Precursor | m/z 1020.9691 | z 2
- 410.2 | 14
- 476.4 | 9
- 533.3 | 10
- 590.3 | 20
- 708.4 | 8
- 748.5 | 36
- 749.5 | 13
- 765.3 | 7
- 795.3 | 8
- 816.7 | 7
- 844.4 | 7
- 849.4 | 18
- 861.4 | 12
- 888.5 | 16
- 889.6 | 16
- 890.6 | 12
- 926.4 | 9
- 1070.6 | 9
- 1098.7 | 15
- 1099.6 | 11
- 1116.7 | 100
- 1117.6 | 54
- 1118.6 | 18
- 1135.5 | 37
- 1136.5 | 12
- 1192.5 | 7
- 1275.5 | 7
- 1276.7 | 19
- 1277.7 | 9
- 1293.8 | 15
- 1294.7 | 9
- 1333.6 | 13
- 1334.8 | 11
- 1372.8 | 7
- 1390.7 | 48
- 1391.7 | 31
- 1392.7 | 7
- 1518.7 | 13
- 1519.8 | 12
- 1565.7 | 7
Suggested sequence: DFM[Oxidation]IQGGC[Carbamidomethyl]PLGTGTGGPGFR (confidence 99%)
PTMs: oxidation on M3 and carbamidomethylation on C8
Molecular formula: C87H133N25O28S2
Theoretical neutral mass: 2039.9193 Da
Precursor error: +2.1 ppm
Share of listed intensity explained: 81%
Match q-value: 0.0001
From protein: Peptidyl-prolyl cis-trans isomerase (B9G79_17425, A0A1Z3NCP2)
Residues: 106-125
Neutral mass: 2039.924 Da
Residues whose order the peaks leave open: D1-M3, P9-L10, G13-T14, P17-R20
Peak assignments:
- 410.2 | 14 b3
- 476.4 | 9 y4
- 533.3 | 10 y5
- 590.3 | 20 y6
- 708.4 | 8 b6
- 748.5 | 36 y8
- 749.5 | 13 y8 iso1
- 765.3 | 7 b7
- 795.3 | 8 ?
- 816.7 | 7 y17++
- 844.4 | 7 ?
- 849.4 | 18 y9
- 861.4 | 12 ?
- 888.5 | 16 y10-H2O
- 889.6 | 16 ?
- 890.6 | 12 ?
- 926.4 | 9 ?
- 1070.6 | 9 ?
- 1098.7 | 15 y12-H2O
- 1099.6 | 11 ?
- 1116.7 | 100 y12
- 1117.6 | 54 y12 iso1
- 1118.6 | 18 ?
- 1135.5 | 37 b10
- 1136.5 | 12 b10 iso1
- 1192.5 | 7 b11
- 1275.5 | 7 b12-H2O
- 1276.7 | 19 y13
- 1277.7 | 9 y13 iso1
- 1293.8 | 15 ?
- 1294.7 | 9 ?
- 1333.6 | 13 y14
- 1334.8 | 11 y14 iso1
- 1372.8 | 7 y15-H2O
- 1390.7 | 48 y15
- 1391.7 | 31 y15 iso1
- 1392.7 | 7 ?
- 1518.7 | 13 y16
- 1519.8 | 12 y16 iso1
- 1565.7 | 7 b16

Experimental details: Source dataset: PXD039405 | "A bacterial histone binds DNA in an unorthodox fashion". Sample details: organism: Bdellovibrio bacteriovorus; material: cells; extract: sucrose gradient top fraction (soluble cytosolic proteins); method: LTQ Orbitrap Velos, CID, 120 min stepped gradient. Proteolysis was carried out with trypsin. Frag. method: CID. Fragments were measured at unit resolution, so match them within 0.5 m/z.